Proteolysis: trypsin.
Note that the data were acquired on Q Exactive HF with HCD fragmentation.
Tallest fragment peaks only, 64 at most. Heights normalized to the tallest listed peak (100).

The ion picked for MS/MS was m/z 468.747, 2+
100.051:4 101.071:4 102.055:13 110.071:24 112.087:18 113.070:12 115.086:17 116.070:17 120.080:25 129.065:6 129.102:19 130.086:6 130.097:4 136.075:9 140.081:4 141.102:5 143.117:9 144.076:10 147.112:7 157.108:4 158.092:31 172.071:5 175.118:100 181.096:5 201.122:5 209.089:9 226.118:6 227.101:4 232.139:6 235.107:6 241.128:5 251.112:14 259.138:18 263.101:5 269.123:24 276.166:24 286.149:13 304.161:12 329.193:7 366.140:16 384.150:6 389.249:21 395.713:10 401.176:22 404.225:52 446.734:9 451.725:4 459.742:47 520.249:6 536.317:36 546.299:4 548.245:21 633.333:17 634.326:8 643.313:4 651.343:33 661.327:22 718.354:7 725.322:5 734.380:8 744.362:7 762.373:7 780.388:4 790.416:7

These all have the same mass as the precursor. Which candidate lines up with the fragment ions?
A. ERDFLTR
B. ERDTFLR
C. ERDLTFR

Best fit: A

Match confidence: 99%
Peak labels: a1 = 102.055 | imm. R-NH3 = 112.087 | imm. F = 120.080 | y1-H2O = 157.108 | y1-NH3 = 158.092 | y1 = 175.118 | int(DF-CO) = 235.107 | y2-NH3 = 259.138 | int(DF) = 263.101 | b2-NH3 = 269.123 | y2 = 276.166 | b2 = 286.149 | b3-NH3 = 384.150 | y3 = 389.249 | y6-NH3++ = 395.713 | b3 = 401.176 | y6++ = 404.225 | parent-H2O++ = 459.742 | a4 = 520.249 | y4 = 536.317 | b4 = 548.245 | y5-H2O = 633.333 | b5-H2O = 643.313 | y5 = 651.343 | b5 = 661.327 | a6 = 734.380 | b6-H2O = 744.362 | b6 = 762.373 | y6-NH3 = 790.416